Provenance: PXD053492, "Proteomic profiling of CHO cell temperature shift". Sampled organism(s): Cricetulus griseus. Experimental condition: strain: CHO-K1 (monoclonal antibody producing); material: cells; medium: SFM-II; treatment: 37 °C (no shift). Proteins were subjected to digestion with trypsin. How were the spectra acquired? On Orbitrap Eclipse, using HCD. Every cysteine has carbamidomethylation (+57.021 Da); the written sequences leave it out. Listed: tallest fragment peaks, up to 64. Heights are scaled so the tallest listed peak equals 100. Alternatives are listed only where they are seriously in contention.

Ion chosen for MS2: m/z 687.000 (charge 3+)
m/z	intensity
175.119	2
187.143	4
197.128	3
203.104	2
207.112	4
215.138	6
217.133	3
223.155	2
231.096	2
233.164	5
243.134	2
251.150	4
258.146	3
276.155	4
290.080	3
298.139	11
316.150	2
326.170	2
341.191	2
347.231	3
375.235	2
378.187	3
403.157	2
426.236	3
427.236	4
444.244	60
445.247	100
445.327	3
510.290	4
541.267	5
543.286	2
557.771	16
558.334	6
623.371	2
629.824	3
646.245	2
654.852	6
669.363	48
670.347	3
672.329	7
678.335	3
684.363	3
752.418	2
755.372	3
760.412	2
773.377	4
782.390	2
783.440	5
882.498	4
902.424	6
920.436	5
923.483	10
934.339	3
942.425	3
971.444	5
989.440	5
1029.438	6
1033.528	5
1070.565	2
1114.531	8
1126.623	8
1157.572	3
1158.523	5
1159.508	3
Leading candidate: RLDASETESFGNEIYTVK
Assignment confidence: probable, 90%
Mods: none
Elemental formula: C89H139N23O33
Bonds covered: 10 of 17
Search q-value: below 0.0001
Precursor neutral mass: 2057.978 Da
Fragment matches:
347.231 y3
378.187 b7-H2O++
510.290 y4
543.286 b5
623.371 y5
672.329 b6
752.418 y6
755.372 b7-H2O
773.377 b7
902.424 b8
923.483 y8
971.444 b9-H2O
989.440 b9
1070.565 y9
1157.572 y10
Likely interfering peptide: CELENCQPFVVETLHGK (3+), giving b2 290.080, y3 341.191, b5 646.245, y6 684.363, y8 882.498, b7 934.339, y10 1126.623